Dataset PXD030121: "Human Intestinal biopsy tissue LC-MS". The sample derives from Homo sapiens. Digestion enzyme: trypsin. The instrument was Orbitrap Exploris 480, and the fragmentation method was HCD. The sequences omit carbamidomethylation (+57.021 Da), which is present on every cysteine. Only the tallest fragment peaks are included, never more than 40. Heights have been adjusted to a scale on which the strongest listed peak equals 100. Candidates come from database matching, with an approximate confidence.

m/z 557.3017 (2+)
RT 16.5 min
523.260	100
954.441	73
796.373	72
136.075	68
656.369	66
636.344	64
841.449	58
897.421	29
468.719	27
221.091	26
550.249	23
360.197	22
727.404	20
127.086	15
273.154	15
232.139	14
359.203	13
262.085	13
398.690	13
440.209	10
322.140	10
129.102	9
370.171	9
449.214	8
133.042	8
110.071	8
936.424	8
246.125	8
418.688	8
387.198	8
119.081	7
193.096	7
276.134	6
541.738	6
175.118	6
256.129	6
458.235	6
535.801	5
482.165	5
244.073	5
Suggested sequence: TK[+43.0058]NAPSLPSR
Confidence: favoured
Not ruled out: [+43.0058]-TKNAPSLPSR - outside chance
Protein: PALM2-AKAP2 fusion protein (PALM2AKAP2, Q9Y2D5); Species: Homo sapiens; Neutral mass: 1112.589 Da
Identified fragments (best match):
y6	656.37
y8	841.45
y7	727.40
b2	273.15
y3	359.20
b3-NH3	370.17
b3	387.20
y1	175.12
b2-NH3	256.13
b4	458.24